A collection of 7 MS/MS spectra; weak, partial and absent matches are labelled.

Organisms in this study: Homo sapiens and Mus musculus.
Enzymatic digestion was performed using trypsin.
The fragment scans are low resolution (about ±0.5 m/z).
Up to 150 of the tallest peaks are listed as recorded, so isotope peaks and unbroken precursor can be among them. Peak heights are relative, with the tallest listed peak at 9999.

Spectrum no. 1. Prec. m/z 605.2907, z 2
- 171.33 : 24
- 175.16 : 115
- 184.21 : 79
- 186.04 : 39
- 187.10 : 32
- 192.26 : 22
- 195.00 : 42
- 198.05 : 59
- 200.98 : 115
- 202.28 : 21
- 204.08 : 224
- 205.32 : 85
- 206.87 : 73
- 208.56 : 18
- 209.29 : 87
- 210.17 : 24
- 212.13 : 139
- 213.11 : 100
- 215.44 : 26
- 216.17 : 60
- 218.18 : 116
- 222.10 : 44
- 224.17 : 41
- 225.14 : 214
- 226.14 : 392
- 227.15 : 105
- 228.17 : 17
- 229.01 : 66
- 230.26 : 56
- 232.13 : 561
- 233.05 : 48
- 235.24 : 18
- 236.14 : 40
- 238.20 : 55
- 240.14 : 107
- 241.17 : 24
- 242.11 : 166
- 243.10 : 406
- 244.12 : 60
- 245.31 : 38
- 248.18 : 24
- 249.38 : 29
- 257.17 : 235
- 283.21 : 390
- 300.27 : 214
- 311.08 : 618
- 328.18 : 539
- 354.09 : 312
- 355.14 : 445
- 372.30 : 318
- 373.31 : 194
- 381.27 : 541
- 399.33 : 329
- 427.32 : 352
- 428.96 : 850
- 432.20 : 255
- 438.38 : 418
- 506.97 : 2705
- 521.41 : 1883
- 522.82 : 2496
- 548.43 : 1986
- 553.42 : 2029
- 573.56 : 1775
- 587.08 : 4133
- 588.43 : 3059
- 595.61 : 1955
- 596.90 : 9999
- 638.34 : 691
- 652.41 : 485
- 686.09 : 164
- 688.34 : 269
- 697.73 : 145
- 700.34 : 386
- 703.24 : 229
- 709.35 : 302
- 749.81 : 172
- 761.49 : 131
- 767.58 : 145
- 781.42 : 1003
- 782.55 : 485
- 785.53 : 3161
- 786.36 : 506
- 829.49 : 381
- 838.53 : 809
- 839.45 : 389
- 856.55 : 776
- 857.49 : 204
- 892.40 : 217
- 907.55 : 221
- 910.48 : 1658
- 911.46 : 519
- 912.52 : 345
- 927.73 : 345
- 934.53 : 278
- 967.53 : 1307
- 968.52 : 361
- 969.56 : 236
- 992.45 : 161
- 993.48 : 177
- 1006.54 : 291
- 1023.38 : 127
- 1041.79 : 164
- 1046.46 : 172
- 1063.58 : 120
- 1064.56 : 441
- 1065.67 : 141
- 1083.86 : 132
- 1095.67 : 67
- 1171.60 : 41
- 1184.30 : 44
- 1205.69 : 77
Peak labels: -
Best candidate: none found

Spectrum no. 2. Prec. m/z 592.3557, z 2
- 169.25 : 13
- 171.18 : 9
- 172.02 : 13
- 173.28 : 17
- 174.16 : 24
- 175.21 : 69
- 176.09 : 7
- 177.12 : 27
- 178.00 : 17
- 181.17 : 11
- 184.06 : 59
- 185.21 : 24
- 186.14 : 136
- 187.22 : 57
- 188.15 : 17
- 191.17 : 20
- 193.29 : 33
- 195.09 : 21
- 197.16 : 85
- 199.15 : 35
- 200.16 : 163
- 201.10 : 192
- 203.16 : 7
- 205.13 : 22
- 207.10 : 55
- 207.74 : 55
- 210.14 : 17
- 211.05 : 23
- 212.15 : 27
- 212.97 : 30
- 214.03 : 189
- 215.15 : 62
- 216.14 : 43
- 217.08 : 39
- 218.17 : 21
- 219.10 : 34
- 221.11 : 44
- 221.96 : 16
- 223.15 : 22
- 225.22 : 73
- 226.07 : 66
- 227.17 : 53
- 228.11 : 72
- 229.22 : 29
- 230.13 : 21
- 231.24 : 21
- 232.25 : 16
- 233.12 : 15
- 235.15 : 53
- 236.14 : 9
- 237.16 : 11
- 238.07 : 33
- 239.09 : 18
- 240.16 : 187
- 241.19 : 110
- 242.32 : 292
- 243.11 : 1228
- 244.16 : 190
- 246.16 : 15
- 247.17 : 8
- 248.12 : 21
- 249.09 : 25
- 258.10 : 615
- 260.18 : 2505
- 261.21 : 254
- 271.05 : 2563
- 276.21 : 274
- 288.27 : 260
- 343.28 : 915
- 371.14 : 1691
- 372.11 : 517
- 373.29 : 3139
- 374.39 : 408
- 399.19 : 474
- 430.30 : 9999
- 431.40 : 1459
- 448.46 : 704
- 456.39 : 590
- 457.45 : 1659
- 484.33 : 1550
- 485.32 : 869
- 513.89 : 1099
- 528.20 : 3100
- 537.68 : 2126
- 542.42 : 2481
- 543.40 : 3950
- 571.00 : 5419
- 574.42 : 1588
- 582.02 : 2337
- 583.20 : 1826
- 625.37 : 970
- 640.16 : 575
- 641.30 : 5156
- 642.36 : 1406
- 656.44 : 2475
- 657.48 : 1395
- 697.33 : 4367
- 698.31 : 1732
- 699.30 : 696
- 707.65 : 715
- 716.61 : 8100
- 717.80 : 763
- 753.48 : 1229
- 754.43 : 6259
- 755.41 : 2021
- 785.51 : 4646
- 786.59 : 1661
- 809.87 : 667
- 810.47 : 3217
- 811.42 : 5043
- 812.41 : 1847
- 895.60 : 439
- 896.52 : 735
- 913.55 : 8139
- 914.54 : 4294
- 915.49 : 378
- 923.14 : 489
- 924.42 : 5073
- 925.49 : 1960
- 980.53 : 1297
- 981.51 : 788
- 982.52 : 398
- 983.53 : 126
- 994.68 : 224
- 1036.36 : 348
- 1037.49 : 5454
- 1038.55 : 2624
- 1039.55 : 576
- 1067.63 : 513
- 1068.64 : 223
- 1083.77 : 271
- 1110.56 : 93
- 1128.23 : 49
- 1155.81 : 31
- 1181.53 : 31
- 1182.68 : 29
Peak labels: y2 +IK 260.18 | y3 +L 373.29 | y4 +G 430.30 | y5 +I 543.40 | y6 +L 656.44 | y7 +E 785.51 | y8 +Q 913.55 | y8(2+) 457.45 | y9(2+) +I 513.89 | y10 +G 1083.77 | y10(2+) 542.42 | b3 +(+43.01)-GGI 271.05 | b4 +Q 399.19 | b5 +E 528.20 | b6 +L 641.30 | b7 +I 754.43 | b8 +G 811.42 | b9 +L 924.42 | b10 +I 1037.49 | y8-H2O 895.60 | a4 371.14 | a3 or y2-NH3 243.11 | y3 M+1 374.39 | y4 M+1 431.40 | b6 M+1 642.36 | y6 M+1 657.48 | b7 M+1 755.41 | y7 M+1 786.59 | b8 M+1 812.41 | y8 M+1 914.54 | b9 M+1 925.49 | b10 M+1 1038.55
Best candidate: (+43.01)-GGIQELIGLIK, probability 0.90

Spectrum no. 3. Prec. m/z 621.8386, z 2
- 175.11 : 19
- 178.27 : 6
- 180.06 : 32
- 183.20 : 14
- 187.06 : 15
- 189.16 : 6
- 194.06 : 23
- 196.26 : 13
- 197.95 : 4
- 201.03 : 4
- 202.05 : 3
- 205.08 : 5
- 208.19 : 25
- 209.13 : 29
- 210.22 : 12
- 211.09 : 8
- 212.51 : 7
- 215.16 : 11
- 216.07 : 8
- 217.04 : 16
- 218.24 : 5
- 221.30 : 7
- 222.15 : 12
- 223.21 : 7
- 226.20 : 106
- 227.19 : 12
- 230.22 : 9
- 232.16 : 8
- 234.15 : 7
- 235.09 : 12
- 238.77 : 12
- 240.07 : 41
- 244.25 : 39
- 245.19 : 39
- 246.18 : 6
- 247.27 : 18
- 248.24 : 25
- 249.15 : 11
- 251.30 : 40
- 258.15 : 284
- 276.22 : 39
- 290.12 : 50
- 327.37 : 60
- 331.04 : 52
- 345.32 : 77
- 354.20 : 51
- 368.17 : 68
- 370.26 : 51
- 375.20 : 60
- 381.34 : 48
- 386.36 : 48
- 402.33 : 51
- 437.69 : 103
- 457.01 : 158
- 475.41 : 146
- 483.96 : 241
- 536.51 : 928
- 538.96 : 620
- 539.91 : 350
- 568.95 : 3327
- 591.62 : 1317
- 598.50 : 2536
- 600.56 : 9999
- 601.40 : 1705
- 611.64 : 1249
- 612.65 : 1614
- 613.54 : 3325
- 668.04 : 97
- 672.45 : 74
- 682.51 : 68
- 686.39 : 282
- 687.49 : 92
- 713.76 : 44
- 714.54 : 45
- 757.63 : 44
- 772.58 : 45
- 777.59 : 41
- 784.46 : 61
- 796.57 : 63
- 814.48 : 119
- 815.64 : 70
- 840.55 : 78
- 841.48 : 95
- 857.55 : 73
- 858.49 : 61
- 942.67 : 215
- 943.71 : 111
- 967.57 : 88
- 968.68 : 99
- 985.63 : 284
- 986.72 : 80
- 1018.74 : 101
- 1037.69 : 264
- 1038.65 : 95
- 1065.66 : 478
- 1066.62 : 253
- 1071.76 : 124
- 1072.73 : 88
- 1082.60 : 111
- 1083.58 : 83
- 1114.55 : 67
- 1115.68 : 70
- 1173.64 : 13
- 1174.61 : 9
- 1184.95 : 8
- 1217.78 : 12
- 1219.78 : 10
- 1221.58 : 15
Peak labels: -
Best candidate: no reliable match

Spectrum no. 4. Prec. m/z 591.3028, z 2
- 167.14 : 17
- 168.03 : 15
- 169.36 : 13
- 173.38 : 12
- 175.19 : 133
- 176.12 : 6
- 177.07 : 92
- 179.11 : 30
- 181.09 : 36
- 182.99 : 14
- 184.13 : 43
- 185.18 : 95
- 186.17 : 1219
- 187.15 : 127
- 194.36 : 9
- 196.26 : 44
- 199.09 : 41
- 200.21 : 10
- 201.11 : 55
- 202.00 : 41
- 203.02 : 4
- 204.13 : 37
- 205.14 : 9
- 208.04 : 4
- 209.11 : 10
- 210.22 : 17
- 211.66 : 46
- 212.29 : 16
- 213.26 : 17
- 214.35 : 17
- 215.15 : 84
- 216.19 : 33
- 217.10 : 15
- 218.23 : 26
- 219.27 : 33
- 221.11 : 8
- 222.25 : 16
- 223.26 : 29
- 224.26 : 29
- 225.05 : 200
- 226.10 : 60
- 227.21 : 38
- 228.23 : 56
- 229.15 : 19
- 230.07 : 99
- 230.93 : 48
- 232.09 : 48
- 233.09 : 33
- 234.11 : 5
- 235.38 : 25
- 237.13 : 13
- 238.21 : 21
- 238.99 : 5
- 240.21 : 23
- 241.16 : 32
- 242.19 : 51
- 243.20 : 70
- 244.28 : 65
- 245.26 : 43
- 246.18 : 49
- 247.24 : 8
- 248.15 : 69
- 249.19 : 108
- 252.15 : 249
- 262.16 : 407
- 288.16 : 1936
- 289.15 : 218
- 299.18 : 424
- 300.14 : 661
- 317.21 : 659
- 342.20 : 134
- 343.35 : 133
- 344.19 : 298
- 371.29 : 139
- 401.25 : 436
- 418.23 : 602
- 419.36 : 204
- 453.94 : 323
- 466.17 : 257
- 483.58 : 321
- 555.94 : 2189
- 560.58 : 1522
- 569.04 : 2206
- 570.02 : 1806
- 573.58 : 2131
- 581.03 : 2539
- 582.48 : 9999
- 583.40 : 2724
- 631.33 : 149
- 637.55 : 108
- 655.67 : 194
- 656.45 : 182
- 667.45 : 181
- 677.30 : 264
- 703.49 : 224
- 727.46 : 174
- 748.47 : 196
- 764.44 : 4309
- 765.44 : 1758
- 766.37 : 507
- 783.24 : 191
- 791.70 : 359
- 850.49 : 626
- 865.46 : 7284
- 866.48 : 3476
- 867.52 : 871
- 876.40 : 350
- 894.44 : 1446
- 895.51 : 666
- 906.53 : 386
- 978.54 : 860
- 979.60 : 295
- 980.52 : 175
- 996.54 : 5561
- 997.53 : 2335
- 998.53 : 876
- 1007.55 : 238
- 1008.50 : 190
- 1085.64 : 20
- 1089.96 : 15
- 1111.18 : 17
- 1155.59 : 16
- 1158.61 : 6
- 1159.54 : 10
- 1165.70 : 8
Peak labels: y2 +IR 288.16 | y6 764.44 | y7 +T 865.46 | y8 +M 996.54 | b1 +(+57.02)-K 186.17 | b2 +M 317.21 | b3 +T 418.23 | b6 +PSY 765.44 | b7 +E 894.44 | b8 +I 1007.55 | y8-H2O 978.54 | b2-H2O 299.18 | b2-NH3 300.14 | b3-NH3 401.25 | b7-H2O 876.40 | precursor-H2O(2+) 582.48 | b3 M+1 419.36 | b6 M+1 766.37 | y7 M+1 866.48 | b7 M+1 895.51 | y8-H2O M+1 979.60 | y8 M+1 997.53 | b8 M+1 1008.50
Best candidate: (+57.02)-KMTPSYEIR, probability 0.60; else K(+57.02)MTPSYEIR, probability 0.30
The peaks do not settle the modification site.

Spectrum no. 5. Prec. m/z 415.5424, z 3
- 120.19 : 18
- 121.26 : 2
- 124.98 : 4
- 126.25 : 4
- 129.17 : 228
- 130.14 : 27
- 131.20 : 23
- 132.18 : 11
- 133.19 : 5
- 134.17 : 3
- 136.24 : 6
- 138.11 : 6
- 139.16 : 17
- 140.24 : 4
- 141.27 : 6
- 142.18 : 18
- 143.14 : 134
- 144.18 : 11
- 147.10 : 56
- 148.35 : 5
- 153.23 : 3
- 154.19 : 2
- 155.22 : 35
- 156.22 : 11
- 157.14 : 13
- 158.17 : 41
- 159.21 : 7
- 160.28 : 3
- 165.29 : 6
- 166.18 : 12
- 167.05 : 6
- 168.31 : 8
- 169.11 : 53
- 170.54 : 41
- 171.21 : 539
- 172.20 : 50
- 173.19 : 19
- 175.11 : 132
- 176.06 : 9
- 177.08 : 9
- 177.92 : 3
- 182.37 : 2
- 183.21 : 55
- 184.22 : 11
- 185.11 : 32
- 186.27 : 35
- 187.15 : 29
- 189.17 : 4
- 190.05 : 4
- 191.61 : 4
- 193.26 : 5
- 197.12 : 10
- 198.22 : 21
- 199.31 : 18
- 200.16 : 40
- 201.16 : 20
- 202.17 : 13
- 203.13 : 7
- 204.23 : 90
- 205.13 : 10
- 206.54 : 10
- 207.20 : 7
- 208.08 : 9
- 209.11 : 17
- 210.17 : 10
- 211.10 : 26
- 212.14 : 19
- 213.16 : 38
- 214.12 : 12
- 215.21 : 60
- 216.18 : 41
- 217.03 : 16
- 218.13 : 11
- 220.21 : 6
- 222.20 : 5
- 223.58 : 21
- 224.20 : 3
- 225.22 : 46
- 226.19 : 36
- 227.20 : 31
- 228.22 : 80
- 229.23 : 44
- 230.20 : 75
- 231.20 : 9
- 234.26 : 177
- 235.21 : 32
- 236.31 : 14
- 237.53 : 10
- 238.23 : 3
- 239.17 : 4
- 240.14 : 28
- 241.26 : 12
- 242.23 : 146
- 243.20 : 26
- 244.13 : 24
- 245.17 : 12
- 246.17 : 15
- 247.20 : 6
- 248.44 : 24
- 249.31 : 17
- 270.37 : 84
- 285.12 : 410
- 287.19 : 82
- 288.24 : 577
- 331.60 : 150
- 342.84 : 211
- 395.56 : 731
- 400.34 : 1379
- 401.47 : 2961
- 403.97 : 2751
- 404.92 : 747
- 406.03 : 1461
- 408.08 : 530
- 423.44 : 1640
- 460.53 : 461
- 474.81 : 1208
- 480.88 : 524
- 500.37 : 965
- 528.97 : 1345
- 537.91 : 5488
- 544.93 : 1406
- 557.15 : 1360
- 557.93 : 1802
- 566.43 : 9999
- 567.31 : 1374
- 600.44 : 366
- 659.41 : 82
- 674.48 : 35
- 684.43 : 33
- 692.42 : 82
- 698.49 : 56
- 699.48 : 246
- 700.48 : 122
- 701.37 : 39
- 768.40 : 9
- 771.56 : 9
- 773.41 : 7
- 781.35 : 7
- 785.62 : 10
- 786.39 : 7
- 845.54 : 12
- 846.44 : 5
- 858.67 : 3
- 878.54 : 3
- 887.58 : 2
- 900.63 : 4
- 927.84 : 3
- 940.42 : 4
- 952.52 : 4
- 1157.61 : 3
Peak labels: y3 +NK(+43.01)R 460.53 | y6(2+) +FHT 423.44 | y7(2+) +D 480.88 | y8(2+) +N 537.91 | y9(2+) +G 566.43 | b2 +LG 171.21 | b3 +N 285.12 | b4 +D 400.34 | b6(2+) +FH 342.84 | y8-H2O(2+) 528.97
Best candidate: LGNDFHTNK(+43.01)R, probability 0.85; else other, probability 0.15

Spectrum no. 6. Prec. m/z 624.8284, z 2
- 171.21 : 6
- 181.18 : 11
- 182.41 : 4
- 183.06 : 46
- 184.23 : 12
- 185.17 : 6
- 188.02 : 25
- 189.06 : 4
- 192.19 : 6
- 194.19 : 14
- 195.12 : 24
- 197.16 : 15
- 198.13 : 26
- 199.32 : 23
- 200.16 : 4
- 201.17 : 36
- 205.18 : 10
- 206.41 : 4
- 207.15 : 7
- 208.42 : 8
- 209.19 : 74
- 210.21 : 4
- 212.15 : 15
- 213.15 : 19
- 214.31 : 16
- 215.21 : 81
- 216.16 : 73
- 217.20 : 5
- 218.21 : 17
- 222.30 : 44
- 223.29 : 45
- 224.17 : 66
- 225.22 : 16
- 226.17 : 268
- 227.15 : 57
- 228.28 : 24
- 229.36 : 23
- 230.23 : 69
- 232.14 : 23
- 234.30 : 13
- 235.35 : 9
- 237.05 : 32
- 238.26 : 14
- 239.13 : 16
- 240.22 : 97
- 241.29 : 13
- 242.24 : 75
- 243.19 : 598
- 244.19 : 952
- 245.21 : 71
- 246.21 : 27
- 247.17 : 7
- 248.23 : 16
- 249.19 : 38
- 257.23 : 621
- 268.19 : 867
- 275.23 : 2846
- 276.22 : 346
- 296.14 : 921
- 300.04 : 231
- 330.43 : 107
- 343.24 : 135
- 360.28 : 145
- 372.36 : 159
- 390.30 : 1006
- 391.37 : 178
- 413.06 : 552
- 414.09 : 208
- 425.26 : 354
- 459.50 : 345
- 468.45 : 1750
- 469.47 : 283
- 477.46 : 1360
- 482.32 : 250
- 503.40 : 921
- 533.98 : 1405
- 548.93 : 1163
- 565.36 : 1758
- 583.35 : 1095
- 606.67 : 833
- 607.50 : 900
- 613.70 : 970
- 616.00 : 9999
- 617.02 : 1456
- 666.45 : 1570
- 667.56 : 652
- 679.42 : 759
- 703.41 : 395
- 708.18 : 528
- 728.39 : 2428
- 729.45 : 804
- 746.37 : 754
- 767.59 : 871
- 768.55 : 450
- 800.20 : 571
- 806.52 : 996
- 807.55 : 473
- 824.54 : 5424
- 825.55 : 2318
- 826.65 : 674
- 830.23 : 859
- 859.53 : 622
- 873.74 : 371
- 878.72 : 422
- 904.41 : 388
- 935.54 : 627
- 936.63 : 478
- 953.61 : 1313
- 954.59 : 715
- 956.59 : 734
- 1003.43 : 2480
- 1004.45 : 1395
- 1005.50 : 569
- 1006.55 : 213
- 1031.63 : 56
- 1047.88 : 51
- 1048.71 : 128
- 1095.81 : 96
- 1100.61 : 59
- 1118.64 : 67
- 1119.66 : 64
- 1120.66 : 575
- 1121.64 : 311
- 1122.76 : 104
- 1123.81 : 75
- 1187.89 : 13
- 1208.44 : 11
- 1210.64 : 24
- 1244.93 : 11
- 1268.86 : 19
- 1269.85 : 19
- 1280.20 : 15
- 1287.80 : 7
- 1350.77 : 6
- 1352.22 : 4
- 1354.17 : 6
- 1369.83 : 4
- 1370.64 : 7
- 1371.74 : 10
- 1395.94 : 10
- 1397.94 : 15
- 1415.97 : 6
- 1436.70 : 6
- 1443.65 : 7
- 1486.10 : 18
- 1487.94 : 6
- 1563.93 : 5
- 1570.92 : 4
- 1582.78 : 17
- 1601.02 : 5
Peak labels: -
Best candidate: no confident match

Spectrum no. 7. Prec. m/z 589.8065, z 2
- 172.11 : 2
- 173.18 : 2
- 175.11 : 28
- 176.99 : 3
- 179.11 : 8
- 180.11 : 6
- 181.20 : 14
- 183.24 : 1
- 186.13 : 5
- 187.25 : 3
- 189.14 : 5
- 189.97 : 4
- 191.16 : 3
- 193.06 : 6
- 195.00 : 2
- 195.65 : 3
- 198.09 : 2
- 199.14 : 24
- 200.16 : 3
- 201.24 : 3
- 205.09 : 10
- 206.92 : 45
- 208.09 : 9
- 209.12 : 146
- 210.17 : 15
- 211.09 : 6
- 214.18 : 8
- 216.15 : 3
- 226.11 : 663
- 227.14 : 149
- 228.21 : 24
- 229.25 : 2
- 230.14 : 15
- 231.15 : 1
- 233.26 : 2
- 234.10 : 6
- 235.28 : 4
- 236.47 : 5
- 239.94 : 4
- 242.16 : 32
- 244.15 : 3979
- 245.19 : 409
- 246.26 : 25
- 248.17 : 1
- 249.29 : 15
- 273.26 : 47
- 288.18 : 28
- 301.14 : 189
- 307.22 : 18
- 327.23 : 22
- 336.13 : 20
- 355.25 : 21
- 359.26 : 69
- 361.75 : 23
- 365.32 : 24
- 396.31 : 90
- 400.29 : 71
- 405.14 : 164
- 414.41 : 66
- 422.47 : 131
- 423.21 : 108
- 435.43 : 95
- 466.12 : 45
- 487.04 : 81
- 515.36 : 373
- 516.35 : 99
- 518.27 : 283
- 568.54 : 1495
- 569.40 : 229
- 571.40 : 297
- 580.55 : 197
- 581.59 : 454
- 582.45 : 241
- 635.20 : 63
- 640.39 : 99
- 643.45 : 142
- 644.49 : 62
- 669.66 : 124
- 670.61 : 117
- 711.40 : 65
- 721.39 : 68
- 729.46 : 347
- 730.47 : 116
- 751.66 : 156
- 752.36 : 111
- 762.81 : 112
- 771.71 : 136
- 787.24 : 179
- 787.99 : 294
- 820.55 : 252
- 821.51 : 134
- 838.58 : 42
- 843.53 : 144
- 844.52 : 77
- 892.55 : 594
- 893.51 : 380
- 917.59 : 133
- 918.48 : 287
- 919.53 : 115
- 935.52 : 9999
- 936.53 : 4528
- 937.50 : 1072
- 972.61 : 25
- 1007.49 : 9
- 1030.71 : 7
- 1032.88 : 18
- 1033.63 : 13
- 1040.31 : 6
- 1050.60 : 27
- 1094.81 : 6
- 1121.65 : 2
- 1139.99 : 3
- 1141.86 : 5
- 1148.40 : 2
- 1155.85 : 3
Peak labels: y2 +PK 244.15 | y5 +GVD 515.36 | b7 820.55 | b8 +D 935.52 | y2-H2O 226.11 | b4-H2O 518.27 | b8-NH3 918.48 | y5 M+1 516.35 | b7 M+1 821.51 | b8-NH3 M+1 919.53 | b8 M+1 936.53
Best candidate: (+43.01)-YESLKGVDPK, probability 0.90